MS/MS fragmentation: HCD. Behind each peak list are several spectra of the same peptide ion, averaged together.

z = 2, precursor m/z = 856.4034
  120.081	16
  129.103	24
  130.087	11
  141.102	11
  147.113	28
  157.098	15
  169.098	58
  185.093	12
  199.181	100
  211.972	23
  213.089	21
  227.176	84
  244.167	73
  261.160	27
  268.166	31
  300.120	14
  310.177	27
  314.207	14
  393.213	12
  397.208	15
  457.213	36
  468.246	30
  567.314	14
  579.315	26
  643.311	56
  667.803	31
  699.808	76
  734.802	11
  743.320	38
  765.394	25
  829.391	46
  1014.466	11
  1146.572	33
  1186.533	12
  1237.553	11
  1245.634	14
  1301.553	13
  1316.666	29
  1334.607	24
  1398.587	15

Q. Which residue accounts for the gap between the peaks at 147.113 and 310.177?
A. Delta = 163.064; match: tyrosine (Y) (residue mass 163.063).

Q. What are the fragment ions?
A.
y1-H2O: 129.103
y1-NH3: 130.087
y1: 147.113
SP-CO internal: 157.098
SP internal: 185.093
a2: 199.181
PD internal: 213.089
b2: 227.176
SPD internal: 300.120
y2: 310.177
b3: 314.207
y3-CH4SO: 393.213
y3: 457.213
y5-CH4SO: 579.315
y5: 643.311
y12-CH4SO²⁺: 667.803
y12²⁺: 699.808
y13-NH3²⁺: 734.802
y13²⁺: 743.320
y6-CH4SO: 765.394
y6: 829.391
y8: 1014.466
y10: 1186.533
y11-CH4SO: 1237.553
y11: 1301.553
y12-CH4SO: 1334.607
y12: 1398.587

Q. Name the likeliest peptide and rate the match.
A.
1. LLSPDGDNAWSVM(ox)YK - secure, 99%

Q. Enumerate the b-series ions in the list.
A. b2 and b3.

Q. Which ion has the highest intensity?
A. The signal at m/z 199.181 corresponds to a2, namely the first 2 residues (LL), charge 1+, minus CO.

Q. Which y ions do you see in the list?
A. y1, y2, y3, y5, y6, y8, y10, y11, y12 and y13.

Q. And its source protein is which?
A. Uncharacterized protein YejG (yejG, P0AD21), residues 46 to 60.